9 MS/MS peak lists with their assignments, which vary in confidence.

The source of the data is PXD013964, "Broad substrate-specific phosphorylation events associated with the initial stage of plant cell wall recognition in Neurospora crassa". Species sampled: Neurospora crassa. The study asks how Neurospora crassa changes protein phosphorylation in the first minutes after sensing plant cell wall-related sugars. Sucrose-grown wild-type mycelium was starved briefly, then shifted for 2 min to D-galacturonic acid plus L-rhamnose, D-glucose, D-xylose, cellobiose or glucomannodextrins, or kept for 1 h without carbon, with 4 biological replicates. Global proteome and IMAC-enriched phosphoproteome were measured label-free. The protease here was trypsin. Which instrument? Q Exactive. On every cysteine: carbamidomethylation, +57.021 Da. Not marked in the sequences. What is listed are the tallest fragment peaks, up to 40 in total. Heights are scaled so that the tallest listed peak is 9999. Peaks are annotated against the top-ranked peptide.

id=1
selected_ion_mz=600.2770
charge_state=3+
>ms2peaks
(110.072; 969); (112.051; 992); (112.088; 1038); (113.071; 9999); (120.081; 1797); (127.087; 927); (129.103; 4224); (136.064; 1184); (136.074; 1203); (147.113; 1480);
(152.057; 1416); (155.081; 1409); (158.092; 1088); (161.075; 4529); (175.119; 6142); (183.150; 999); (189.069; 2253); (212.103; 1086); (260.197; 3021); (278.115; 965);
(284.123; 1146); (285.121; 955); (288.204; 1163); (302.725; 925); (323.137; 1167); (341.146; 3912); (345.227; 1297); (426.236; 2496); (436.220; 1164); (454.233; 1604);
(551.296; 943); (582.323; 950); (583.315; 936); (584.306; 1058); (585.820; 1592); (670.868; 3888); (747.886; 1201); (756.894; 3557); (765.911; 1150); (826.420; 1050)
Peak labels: {"y1 +R": 175.119, "y3 +LG": 345.227, "b2 +GM": 189.069, "y1-NH3": 158.092, "y11-H3PO4^2+": 585.820, "y13-H3PO4^2+": 670.868, "y15-H3PO4^2+": 756.894, "a2": 161.075, "Imm-R-NH3": 112.088}
Likeliest peptide: GMGDGLGRAST[Phospho]ELELGR
How sure: low
Next best: GMGDGLGRAS[Phospho]TELELGR (very low)
The doubt is over which residue is modified.
Measured neutral mass: 1797.809 Da

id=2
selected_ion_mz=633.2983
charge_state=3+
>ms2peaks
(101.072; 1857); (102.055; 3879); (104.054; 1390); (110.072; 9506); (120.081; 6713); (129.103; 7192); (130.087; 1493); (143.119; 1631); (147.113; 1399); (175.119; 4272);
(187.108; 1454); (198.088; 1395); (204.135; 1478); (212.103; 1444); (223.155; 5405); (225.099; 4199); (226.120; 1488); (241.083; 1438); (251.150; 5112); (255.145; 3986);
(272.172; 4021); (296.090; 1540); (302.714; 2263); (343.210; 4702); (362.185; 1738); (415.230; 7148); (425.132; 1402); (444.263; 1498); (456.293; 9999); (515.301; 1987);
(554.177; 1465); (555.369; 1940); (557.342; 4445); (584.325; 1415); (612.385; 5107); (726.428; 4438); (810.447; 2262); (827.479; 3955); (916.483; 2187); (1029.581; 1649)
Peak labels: {"y1 +R": 175.119, "y2 +P": 272.172, "y3 +A": 343.210, "y4 +L": 456.293, "y5 +V": 555.369, "y6 +G": 612.385, "y7 +N": 726.428, "y8 +T": 827.479, "b2 +SH": 225.099, "y2-NH3": 255.145, "y8-NH3": 810.447, "Imm-H": 110.072, "Imm-F": 120.081}
Likeliest peptide: SHSSTSFS[Phospho]GLTNGVLAPR
How sure: very low
Next best: SHSSTS[Phospho]FSGLTNGVLAPR (very low); SHSS[Phospho]TSFSGLTNGVLAPR (very low); SHS[Phospho]STSFSGLTNGVLAPR (very low)
The doubt is over which residue is modified.
Measured neutral mass: 1896.873 Da

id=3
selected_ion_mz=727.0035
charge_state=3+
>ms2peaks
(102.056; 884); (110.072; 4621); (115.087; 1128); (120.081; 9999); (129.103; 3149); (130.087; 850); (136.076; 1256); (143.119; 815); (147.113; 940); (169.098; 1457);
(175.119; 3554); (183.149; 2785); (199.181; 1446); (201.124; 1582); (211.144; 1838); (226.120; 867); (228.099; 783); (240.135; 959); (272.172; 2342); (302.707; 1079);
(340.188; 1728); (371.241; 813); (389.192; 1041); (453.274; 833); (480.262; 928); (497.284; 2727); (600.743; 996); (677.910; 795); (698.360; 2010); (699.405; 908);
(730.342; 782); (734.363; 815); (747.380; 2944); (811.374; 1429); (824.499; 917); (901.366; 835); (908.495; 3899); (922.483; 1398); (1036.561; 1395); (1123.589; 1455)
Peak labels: {"y1 +R": 175.119, "y5": 497.284, "y7 +SN": 698.360, "y9 +PL": 908.495, "y11 +GA": 1036.561, "y12 +S": 1123.589, "b10^2+": 600.743, "y5-NH3": 480.262, "b3-H3PO4": 389.192, "b6-H3PO4": 734.363, "b7-H2O": 901.366, "int AP": 169.098, "int PL-CO": 183.149, "int LS": 201.124, "int PL": 211.144, "int GAP": 226.120, "Imm-H": 110.072, "Imm-F": 120.081, "Imm-Y": 136.076}
Likeliest peptide: YRS[Phospho]PTFSHSGAPLSNPPAGR
How sure: high
Modifications: phosphorylation on S3; Bonds covered: 7 of 19; Measured neutral mass: 2177.989 Da

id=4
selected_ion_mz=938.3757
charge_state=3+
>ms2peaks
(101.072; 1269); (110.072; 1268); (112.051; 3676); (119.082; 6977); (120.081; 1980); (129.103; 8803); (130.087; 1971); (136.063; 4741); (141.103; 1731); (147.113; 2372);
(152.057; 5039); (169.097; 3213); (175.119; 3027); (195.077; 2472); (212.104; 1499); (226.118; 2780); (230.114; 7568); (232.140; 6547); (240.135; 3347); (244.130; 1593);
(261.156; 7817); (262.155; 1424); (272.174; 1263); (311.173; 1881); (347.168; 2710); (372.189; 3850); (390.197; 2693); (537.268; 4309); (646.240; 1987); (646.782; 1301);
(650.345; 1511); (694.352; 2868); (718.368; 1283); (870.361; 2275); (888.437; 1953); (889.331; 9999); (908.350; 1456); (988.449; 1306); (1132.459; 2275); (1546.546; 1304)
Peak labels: {"y1 +K": 147.113, "y2 +N": 261.156, "y3 +E": 390.197, "y4 +F": 537.268, "y5 +L": 650.345, "b2 +TQ": 230.114, "y1-H2O": 129.103, "y1-NH3": 130.087, "y2-NH3": 244.130, "y3-H2O": 372.189, "b2-H2O": 212.104, "int PAA": 240.135, "int PAAA": 311.173, "Imm-Q": 101.072, "Imm-F": 120.081}
Likeliest peptide: TQPAAANGNVDDTTDS[Phospho]QES[Phospho]TLFENK
How sure: low
Next best: TQPAAANGNVDDTT[Phospho]DSQES[Phospho]TLFENK (very low); TQPAAANGNVDDT[Phospho]TDSQES[Phospho]TLFENK (very low)
The doubt is over which residue is modified.
Measured neutral mass: 2812.105 Da

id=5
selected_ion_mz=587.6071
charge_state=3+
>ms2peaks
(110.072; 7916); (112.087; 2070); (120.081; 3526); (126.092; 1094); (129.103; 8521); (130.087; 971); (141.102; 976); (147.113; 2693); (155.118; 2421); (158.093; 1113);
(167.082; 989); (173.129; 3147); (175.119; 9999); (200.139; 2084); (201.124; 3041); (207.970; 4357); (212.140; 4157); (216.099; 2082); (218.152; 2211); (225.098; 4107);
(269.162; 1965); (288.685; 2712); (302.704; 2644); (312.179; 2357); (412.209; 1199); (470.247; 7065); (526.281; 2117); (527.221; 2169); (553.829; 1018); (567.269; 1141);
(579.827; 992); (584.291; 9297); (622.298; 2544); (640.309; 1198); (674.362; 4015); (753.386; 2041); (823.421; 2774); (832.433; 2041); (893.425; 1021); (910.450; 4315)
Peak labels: {"y1 +R": 175.119, "y2 +H": 312.179, "y4 +GT": 470.247, "y5 +N": 584.291, "b2 +TN": 216.099, "b5 +SHS": 527.221, "b6 +L": 640.309, "b7 +L": 753.386, "y1-NH3": 158.093, "y5-NH3": 567.269, "y8-H3PO4": 823.421, "y9-H3PO4": 910.450, "b6-H2O": 622.298, "int SL-CO": 173.129, "int SL": 201.124, "int SH": 225.098, "Imm-H": 110.072, "Imm-R-NH3": 112.087}
Likeliest peptide: TNSHSLLSGS[Phospho]LNGTHR
How sure: high
Modifications: phosphorylation on S10; Bonds covered: 8 of 15; Measured neutral mass: 1759.799 Da

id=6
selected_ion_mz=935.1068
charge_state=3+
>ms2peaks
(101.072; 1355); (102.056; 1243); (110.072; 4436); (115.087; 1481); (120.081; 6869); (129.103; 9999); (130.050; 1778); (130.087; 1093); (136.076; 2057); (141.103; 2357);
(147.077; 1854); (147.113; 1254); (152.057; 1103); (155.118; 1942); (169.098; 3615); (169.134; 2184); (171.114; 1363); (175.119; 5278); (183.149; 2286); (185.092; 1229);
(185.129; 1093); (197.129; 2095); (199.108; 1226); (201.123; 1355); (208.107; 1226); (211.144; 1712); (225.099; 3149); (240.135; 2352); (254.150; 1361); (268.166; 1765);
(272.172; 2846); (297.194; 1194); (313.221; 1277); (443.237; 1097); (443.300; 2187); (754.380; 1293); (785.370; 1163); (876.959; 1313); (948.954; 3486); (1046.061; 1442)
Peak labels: {"y1 +R": 175.119, "y6": 754.380, "y14^2+": 785.370, "y17^2+ +PTE": 948.954, "b3 +KIA": 313.221, "b4-NH3^2+": 197.129, "Imm-E": 102.056, "Imm-H": 110.072, "Imm-F": 120.081}
Likeliest peptide: KIAPTNTT[Phospho]PTEGRGPAFDDEELHAR
How sure: very low
Next best: KIAPT[Phospho]NTTPTEGRGPAFDDEELHAR (very low); KIAPTNT[Phospho]TPTEGRGPAFDDEELHAR (very low)
The doubt is over which residue is modified.
Measured neutral mass: 2802.299 Da

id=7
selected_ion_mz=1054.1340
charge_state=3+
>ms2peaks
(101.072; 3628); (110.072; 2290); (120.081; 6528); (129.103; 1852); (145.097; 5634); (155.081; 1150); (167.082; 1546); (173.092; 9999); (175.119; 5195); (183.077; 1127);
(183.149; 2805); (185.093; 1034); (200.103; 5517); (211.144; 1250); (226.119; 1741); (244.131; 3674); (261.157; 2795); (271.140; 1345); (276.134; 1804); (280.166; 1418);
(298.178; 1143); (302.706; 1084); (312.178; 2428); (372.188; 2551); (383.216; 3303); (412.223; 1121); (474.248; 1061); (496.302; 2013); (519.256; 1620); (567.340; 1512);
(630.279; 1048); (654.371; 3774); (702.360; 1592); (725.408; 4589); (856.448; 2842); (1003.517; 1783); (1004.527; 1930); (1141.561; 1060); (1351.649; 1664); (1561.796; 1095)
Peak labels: {"y1 +R": 175.119, "y2 +H": 312.178, "y3 +A": 383.216, "y4 +L": 496.302, "y5 +A": 567.340, "y6 +S": 654.371, "y7 +A": 725.408, "y8 +M": 856.448, "y9 +F": 1003.517, "y13": 1351.649, "y15 +PI": 1561.796, "b2 +TA": 173.092, "b3 +A": 244.131, "b4 +Q": 372.188, "b5 +F": 519.256, "b2-H2O": 155.081, "b3-H2O": 226.119, "a2": 145.097, "int PS-H2O": 167.082, "int PI-CO": 183.149, "int PS": 185.093, "int AQ": 200.103, "int PI": 211.144, "int AAQ": 271.140, "int QF": 276.134, "int PIS-H2O": 280.166, "int PIS": 298.178, "Imm-Q": 101.072, "Imm-H": 110.072, "Imm-F": 120.081, "y9 iso1": 1004.527}
Likeliest peptide: TAAQFSVS[Phospho]PSTFQS[Phospho]PISSSSFMASALAHR
How sure: low
Next best: TAAQFS[Phospho]VSPSTFQS[Phospho]PISSSSFMASALAHR (very low); TAAQFSVSPS[Phospho]TFQS[Phospho]PISSSSFMASALAHR (very low); TAAQFSVS[Phospho]PS[Phospho]TFQSPISSSSFMASALAHR (very low)
The doubt is over which residue is modified.
Measured neutral mass: 3159.380 Da

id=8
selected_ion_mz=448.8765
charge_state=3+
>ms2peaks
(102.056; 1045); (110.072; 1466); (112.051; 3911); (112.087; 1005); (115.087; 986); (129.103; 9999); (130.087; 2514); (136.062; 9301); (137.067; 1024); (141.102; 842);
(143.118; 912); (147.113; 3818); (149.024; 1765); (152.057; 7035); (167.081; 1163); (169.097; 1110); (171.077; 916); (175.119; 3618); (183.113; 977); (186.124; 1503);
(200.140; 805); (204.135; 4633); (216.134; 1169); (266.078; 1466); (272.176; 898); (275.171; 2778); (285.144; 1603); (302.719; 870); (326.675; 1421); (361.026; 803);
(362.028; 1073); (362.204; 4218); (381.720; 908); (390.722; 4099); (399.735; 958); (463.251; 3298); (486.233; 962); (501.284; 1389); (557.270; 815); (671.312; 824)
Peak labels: {"y1 +K": 147.113, "y2 +G": 204.135, "y3 +A": 275.171, "y4 +S": 362.204, "y5 +T": 463.251, "b2 +SK": 216.134, "y1-H2O": 129.103, "y1-NH3": 130.087, "y2-H2O": 186.124, "b5-H3PO4": 486.233, "b6-H3PO4": 557.270, "b7-H3PO4": 671.312}
Likeliest peptide: SKNSS[Phospho]ANLTSAGK
How sure: low
Next best: SKNS[Phospho]SANLTSAGK (low); S[Phospho]KNSSANLTSAGK (very low)
The doubt is over which residue is modified.
Measured neutral mass: 1343.608 Da

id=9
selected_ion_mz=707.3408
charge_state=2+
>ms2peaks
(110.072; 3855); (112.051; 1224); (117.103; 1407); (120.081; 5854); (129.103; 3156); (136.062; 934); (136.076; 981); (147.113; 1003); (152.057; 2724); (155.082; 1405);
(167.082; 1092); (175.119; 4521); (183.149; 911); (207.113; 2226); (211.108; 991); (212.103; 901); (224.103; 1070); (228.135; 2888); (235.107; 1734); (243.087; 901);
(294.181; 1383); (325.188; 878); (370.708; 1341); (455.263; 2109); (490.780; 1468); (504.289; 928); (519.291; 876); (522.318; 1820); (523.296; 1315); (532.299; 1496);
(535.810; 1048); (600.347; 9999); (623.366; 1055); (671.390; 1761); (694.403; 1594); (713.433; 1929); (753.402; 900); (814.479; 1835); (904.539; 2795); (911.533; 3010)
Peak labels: {"y1 +R": 175.119, "y5": 600.347, "y6 +L": 713.433, "y7 +T": 814.479, "y8 +P": 911.533, "b2 +FS": 235.107, "y9-H3PO4^2+": 490.780, "a2": 207.113, "int PN": 212.103, "int NL": 228.135, "int LPN": 325.188, "Imm-F": 120.081}
Likeliest peptide: FSTS[Phospho]PTLPNLTR
How sure: high
Modifications: phosphorylation on S4; Bonds covered: 6 of 11; Measured neutral mass: 1412.667 Da